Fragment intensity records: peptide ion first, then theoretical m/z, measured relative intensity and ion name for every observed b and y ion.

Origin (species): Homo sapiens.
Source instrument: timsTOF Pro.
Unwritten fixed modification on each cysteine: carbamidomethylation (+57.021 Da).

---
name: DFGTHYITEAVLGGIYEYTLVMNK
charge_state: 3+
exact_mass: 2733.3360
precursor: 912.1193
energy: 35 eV
masses: [261.16,392.20,491.26,532.74,568.26,580.79,617.79,665.84,674.33,702.84,705.40,721.29,731.35,750.89,787.90,800.43,834.38,868.46,869.43,935.43,997.50,1015.48,1064.47,1135.51,1160.57,1172.08,1234.57,1237.60,1347.66,1404.68,1500.78,1599.85]
heights: [31,34,76,62,66,59,63,60,61,78,57,29,49,55,48,42,36,25,100,33,35,42,33,32,4,41,31,51,17,46,32,19]
ann: ["y2","y3","y4","b9^2","b10^2","y9^2","b11^2","y11^2","b12^2","b13^2","y6","b6","b14^2","y13^2","b15^2","y14^2","b7","y7","b16^2","b8","y8","b18^2","b9","b10","y9","b21^2","b11","b22^2","b12","b13","y13","y14"]

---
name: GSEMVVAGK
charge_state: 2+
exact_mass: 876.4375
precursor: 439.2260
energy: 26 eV
masses: [275.17,374.24,473.31,604.35,733.39]
heights: [65,100,65,95,83]
ann: ["y3","y4","y5","y6","y7"]

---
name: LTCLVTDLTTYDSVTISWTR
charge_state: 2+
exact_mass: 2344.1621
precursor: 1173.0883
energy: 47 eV
masses: [488.25,549.28,662.36,763.41,803.40,916.48,1227.60]
heights: [44,58,51,56,100,51,34]
ann: ["b4","y4","y5","y6","b7","b8","y10"]

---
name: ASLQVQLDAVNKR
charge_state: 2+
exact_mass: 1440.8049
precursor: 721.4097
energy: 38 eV
masses: [272.16,303.21,400.22,417.26,499.29,587.36,627.35,702.39,815.47,855.46,926.49,943.53,1025.56,1042.60,1170.66]
heights: [86,53,40,38,62,100,90,31,52,76,88,65,45,66,56]
ann: ["b3","y2","b4","y3","b5","y5","b6","y6","y7","b8","b9","y8","b10","y9","y10"]

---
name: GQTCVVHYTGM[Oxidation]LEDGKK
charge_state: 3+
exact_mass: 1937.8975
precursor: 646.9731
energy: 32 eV
masses: [287.14,332.23,418.71,576.30,579.28,647.81,689.38,697.34,746.83,782.36,826.89,836.42,877.42,893.44,994.49,1157.55,1393.68]
heights: [32,47,67,46,36,55,33,67,34,26,43,30,100,30,7,18,27]
ann: ["b3","y3","y7^2","y5","y10^2","y11^2","y6","y12^2","b13^2","b7","y14^2","y7","y15^2","y8","y9","y10","y12"]

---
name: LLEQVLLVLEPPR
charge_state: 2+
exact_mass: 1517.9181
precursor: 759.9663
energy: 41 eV
masses: [227.18,356.22,369.22,484.28,498.27,583.34,611.35,696.43,710.42,809.51,823.50,908.58,936.59,1035.66,1163.71,1292.76]
heights: [60,41,100,33,42,83,71,27,64,53,94,47,90,23,27,38]
ann: ["b2","b3","y3","b4","y4","b5","y5","b6","y6","b7","y7","b8","y8","y9","y10","y11"]

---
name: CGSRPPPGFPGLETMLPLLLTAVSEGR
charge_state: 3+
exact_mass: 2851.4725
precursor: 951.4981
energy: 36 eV
masses: [448.22,461.19,547.28,578.34,612.30,618.32,655.30,676.82,719.37,727.35,792.87,809.37,832.45,849.41,945.54,949.03,954.48,956.44,1011.02,1058.62,1067.56,1110.51,1155.67,1203.14,1223.60,1268.76]
heights: [85,38,46,83,36,38,23,63,29,41,38,27,46,100,19,47,54,27,41,41,18,22,38,59,30,21]
ann: ["y4","b4","y5","y11^2","b12^2","y6","b6","b13^2","y7","b14^2","b15^2","b8","y8","b16^2","y9","y18^2","b18^2","b9","b19^2","y10","b20^2","b11","y11","b23^2","b12","y12"]

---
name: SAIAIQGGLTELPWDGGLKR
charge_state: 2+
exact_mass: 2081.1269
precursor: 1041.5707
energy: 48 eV
masses: [343.20,456.28,530.34,584.34,811.47,831.45,928.50,1041.56,1041.58,1498.80,1626.86]
heights: [52,41,27,43,27,26,37,100,44,42,22]
ann: ["b4","b5","y5","b6","b9","y7","y8","b11","y9","y14","y15"]

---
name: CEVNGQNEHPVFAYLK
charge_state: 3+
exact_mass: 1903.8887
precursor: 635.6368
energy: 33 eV
masses: [389.15,534.71,609.32,758.88,808.41,837.49,974.55]
heights: [90,83,100,74,67,70,45]
ann: ["b3","b9^2","y10^2","y13^2","y14^2","y7","y8"]

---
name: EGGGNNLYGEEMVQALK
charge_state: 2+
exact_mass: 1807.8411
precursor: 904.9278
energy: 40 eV
masses: [260.20,331.23,415.16,459.29,529.20,558.36,642.28,689.40,805.35,818.44,862.37,947.49,991.41,1004.51,1120.45,1167.57,1251.49,1280.66,1350.56,1394.70,1478.62,1508.74]
heights: [50,52,36,45,62,26,51,42,38,44,36,87,27,88,30,100,8,35,17,12,30,29]
ann: ["y2","y3","b5","y4","b6","y5","b7","y6","b8","y7","b9","y8","b10","y9","b11","y10","b12","y11","b13","y12","b14","y13"]

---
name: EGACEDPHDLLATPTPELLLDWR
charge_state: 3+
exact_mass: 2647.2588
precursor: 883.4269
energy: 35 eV
masses: [351.70,361.20,521.29,547.18,589.31,619.26,620.34,654.78,662.21,670.86,815.48,1041.57,1142.62,1239.67]
heights: [41,9,21,35,45,55,53,100,25,36,34,28,25,33]
ann: ["y5^2","y2","y8^2","b5","y4","b11^2","y10^2","b12^2","b6","y11^2","y6","y8","y9","y10"]

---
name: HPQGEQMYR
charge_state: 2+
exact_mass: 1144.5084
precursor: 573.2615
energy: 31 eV
masses: [338.18,726.32,783.35,911.40,1008.46]
heights: [24,39,83,62,100]
ann: ["y2","y5","y6","y7","y8"]